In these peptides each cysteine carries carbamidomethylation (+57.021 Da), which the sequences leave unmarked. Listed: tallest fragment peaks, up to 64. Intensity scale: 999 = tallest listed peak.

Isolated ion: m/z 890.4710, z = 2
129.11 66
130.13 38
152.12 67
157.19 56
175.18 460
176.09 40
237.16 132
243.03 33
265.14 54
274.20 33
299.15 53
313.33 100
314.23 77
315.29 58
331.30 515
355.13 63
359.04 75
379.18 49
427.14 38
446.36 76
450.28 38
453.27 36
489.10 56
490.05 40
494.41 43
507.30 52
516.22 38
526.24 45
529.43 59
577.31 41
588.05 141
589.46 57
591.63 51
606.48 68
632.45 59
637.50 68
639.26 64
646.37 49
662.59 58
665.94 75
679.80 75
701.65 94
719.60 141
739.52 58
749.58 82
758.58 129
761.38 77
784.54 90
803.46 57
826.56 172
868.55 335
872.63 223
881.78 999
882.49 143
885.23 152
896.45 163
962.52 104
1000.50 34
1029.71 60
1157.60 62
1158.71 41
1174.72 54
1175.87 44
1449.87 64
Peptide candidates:
#1 TYNAGVKVETATVDRR (confident)
Molecular formula: C75H126N24O26
Share of listed intensity explained: 56%
Cleavages seen: 10 of 15
Source protein: Elongation factor P (efp, A0QWR4)
Location: 53-68
Taxon: Mycolicibacterium smegmatis
Order taken from the database: T1-Y2, K7-E9, T10-A11, T12-V13
Peak assignments:
881.78	precursor-H2O^2+
331.30	y2
175.18	y1
588.05	y10^2+
237.16	a2
758.58	y14^2+
962.52	b9
313.33	y2-H2O
701.65	y13^2+
749.58	y14-H2O^2+
446.36	y3
665.94	y12^2+
637.50	y11^2+
606.48	b6
1449.87	b14
1157.60	y10-NH3
1029.71	y9-NH3
589.46	b6-NH3
157.19	y1-H2O
265.14	b2
1174.72	y10
507.30	b5
379.18	b3
646.37	y5
1175.87	y10 M+1
1158.71	y10-NH3 M+1
450.28	b4

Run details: The origin of the sample is Mycolicibacterium smegmatis. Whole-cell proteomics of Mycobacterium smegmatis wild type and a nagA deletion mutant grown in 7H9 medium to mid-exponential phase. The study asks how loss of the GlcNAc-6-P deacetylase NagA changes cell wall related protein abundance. Cells grown in 7H9 to OD600 0.8, lysed by lysozyme, bead-beating and sonication; proteins run briefly on SDS-PAGE, in-gel trypsin digestion; nanoLC on Orbitrap Fusion, HCD, label-free. Experimental condition: material: whole cells; medium: Middlebrook 7H9; time: mid-exponential phase (OD600 0.8); genotype: wild type. Cleaved with trypsin. The measurements were made on Orbitrap Fusion. Fragment masses are of low resolution, good to about 0.5 m/z.